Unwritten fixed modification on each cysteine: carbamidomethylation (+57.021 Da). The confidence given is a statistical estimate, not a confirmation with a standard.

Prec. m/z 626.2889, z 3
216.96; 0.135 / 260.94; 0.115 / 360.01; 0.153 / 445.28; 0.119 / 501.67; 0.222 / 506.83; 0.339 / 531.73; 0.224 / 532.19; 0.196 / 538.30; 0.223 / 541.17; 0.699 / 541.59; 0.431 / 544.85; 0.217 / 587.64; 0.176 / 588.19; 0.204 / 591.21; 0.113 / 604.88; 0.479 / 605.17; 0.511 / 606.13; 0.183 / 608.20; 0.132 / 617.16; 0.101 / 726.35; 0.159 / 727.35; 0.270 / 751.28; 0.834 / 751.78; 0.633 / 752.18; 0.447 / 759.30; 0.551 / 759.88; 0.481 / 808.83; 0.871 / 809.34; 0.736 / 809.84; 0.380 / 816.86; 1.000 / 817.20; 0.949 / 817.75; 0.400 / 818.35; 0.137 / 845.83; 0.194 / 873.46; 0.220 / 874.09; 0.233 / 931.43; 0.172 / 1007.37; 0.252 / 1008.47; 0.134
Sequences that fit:
#1 MLDPM(ox)VVGEEHYDVAR (confidence 0.80)
#2 M(ox)LDPMVVGEEHYDVAR (confidence 0.10)
Too few site-determining ions to place the modification firmly.
Neutral mass: 1875.845 Da
Identified fragments for the leading candidate:
360.01: b3
445.28: y7 2+
506.83: y13 3+
538.30: y9 2+
588.19: y10 2+
759.30: y13 2+
817.20: y14 2+
873.46: y15 2+

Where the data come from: The origin of the sample is Rhizobium cf. leguminosarum. The sample: material: whole cell lysate; treatment: sulfoquinovose. The sample was digested using trypsin. Mass spectrometer: LTQ Orbitrap Elite. Fragmentation method: CID. The fragment scans are low resolution (about ±0.5 m/z).